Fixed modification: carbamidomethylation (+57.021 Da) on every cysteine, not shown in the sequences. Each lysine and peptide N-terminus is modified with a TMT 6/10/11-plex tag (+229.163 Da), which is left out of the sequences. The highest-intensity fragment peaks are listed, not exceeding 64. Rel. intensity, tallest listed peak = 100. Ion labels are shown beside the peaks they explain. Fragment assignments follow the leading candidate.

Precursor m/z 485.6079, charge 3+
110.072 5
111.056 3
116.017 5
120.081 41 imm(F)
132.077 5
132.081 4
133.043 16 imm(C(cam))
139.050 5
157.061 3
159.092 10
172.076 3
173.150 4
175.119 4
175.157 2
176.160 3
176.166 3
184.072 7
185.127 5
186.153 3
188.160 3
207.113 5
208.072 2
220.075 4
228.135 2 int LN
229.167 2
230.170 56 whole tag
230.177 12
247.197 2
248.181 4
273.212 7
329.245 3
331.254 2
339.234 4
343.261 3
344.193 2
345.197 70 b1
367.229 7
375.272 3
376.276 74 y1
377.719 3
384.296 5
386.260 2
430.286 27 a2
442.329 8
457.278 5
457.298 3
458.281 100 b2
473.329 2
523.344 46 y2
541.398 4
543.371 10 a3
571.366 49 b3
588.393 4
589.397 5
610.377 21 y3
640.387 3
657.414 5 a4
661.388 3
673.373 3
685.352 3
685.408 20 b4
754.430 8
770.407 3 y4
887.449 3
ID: DLLNCSFK
Confidence: 99%
Modifications: only the fixed ones
Elemental formula: C59[13C]8H109N13[15N]2O18S
Precursor error: +1.0 ppm
Source protein: Nicotinamide phosphoribosyltransferase (NAMPT, P43490)
Taxon: Homo sapiens
Precursor neutral mass: 1453.802 Da

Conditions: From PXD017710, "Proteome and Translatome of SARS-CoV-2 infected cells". The sample comes from Homo sapiens. Proteins were digested with trypsin. The instrument in this experiment was Q Exactive HF; ions were fragmented by HCD.